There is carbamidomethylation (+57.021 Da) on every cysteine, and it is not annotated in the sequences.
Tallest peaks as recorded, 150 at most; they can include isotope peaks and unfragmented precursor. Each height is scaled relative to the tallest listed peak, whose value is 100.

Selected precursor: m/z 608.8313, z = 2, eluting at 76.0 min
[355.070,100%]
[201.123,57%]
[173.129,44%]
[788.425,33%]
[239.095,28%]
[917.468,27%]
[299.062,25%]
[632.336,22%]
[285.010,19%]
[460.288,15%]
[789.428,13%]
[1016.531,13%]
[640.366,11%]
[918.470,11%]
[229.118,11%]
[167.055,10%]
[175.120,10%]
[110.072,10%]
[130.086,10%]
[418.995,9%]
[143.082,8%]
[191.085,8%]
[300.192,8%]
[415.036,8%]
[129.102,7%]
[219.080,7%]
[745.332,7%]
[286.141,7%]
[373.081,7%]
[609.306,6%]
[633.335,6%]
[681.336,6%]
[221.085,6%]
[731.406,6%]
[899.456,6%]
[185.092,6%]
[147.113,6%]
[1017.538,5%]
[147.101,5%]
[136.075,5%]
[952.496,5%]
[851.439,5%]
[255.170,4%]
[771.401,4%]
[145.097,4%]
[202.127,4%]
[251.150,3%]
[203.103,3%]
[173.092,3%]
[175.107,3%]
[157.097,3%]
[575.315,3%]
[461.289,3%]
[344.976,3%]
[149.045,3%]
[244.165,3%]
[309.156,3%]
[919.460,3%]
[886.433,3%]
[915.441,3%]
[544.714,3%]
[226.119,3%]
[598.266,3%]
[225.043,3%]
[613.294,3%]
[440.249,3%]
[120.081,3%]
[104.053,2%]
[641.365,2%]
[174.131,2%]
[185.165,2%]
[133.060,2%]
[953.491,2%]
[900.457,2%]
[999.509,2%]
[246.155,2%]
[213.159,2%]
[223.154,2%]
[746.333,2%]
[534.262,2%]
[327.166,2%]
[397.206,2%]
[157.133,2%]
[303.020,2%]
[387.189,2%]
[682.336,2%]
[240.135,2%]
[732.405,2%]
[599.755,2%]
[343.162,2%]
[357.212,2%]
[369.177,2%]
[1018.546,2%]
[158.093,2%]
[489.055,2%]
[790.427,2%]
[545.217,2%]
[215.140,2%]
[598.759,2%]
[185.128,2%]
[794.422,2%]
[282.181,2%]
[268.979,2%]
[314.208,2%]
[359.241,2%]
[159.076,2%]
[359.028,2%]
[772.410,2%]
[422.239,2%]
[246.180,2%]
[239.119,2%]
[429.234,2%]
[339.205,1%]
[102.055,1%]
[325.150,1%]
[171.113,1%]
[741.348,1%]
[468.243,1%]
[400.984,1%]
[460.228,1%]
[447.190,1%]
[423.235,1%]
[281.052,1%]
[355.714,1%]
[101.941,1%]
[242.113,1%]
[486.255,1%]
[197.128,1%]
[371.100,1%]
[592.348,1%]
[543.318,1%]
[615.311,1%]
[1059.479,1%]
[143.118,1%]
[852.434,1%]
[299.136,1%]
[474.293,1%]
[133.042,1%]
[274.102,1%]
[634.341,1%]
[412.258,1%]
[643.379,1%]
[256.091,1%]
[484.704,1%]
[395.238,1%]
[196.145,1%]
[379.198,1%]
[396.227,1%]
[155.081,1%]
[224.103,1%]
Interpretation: SLVEGVGDTLAR - 0.99
Modified residues: none; Elemental formula: C51H89N15O19; Calculated monoisotopic mass: 1215.6459 Da; Error: +1.8 ppm; Intensity explained: 40%; Cleavages seen: 10 of 11; Organism: Chlamydomonas reinhardtii
Annotation:
102.055: imm E
158.093: y1-NH3
173.129: a2
174.131: a2 M+1
175.120: y1
201.123: b2
202.127: b2 M+1
246.155: y2
256.091: GDT-H2O internal
274.102: GDT internal
282.181: b3-H2O
286.141: VEG internal
300.192: b3
343.162: EGVG internal
359.241: y3
387.189: GDTL internal
429.234: b4
460.288: y4
461.289: y4 M+1
468.243: b5-H2O
486.255: b5
575.315: y5
615.311: y6-NH3
632.336: y6
633.335: y6 M+1
634.341: y6 M+2
731.406: y7
732.405: y7 M+1
771.401: y8-NH3
772.410: y8-NH3 M+1
788.425: y8
789.428: y8 M+1
790.427: y8 M+2
899.456: y9-H2O
900.457: y9-H2O M+1
917.468: y9
918.470: y9 M+1
999.509: y10-NH3
1016.531: y10
1017.538: y10 M+1
1018.546: y10 M+2

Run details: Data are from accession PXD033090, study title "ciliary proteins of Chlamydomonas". Species of origin: Chlamydomonas reinhardtii. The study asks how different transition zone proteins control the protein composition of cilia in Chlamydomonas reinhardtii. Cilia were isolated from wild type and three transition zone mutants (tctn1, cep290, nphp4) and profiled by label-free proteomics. The sample: strain: 21gr (CC-1690, mt+); genotype: wild type; material: cilia. Digested with trypsin. These are HCD spectra acquired on Q Exactive HF.